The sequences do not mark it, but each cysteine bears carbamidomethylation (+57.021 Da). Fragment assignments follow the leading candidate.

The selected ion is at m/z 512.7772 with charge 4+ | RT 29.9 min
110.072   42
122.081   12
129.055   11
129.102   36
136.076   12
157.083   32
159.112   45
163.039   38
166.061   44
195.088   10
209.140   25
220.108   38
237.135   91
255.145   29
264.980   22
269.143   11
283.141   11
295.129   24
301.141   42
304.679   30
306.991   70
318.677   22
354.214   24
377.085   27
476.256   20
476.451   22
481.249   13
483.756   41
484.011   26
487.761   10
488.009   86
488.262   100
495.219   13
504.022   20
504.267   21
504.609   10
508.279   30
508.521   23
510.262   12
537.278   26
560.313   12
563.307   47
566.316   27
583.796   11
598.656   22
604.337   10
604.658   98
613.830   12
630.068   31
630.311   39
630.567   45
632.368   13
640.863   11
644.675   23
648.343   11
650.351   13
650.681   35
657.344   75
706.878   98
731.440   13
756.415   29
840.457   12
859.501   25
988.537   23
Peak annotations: y5 (632.368), y6 +V (731.440), y7 +Q (859.501), y8 +E (988.537), y9(2+) +H (563.307), y10(2+) +T (613.830), y11(2+) +S (657.344), y12(2+) +V (706.878), y13(2+) +V (756.415), y13(3+) (504.609), y15(3+) +GK (566.316), y16(3+) +D (604.658), y17(3+) +H (650.351), y17(4+) (488.009), b2 +VH (237.135), b5 +DGK (537.278), b5(2+) (269.143), b6(2+) +V (318.677), y11-H2O(2+) (648.343), y15-NH3(2+) (840.457), a2 (209.140), precursor-H2O(4+) (508.279), precursor-NH3(4+) (508.521), imm H (110.072), y17(4+) 13C (488.262)
Putative IDs:
1) VHDGKVVSTHEQVLRTKN(deam) (99%)
Elemental formula: C87H146N28O29; Theoretical neutral mass: 2047.0811 Da; Mass error: -0.7 ppm; Intensity explained: 49%; Taxon: Homo sapiens; Stretches of unproven order: G4-K5, L14-N18

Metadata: The sample was taken from Homo sapiens. Ions fragmented via HCD.